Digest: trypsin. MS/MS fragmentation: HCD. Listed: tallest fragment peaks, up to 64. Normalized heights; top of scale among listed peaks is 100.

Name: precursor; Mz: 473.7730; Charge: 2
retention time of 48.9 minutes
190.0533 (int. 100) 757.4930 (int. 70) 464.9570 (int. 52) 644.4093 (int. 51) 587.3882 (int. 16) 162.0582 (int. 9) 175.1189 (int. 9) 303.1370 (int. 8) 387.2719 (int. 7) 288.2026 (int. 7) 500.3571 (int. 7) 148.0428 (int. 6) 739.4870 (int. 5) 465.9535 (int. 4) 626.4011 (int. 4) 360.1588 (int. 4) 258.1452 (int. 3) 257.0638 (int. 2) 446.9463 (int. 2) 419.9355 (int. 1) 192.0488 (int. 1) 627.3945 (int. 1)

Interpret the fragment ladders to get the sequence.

The uncharged mass of the precursor at m/z 473.7730 (2+) is 945.531 Da.

The y ladder begins at 19.018 (water plus a proton) and is read from the C-terminus:
y1 175.1189: +156.1011 = R
y2 288.2026: +113.0837 = L/I
y3 387.2719: +99.0693 = V
y4 500.3571: +113.0852 = L/I
y5 587.3882: +87.0311 = S
y6 644.4093: +57.0211 = G
y7 757.4930: +113.0837 = L/I
From the last y ion to the intact peptide (MH+): 189.05 = M(+15.99) with the terminal +42.01

b series, reading in from the N-terminus, initial value a proton (1.007):
b1 190.0533: +189.0460 = M(+15.99) with the terminal +42.01
b2 303.1370: +113.0837 = L/I
b3 360.1588: +57.0218 = G

Spectrum assigned to [Acetyl]-M[Oxidation]LGSLVLR (calc. 945.532 Da). The steps do not tell L from I, so the letters chosen there are not shown by the ladders.

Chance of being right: 99%
Identified fragments: 190.05: b1, 757.49: y7, 644.41: y6, 587.39: y5, 162.06: a1, 175.12: y1, 303.14: b2, 387.27: y3, 288.20: y2, 500.36: y4, 739.49: y7-H2O, 626.40: y6-H2O, 360.16: b3, 258.15: int. LGS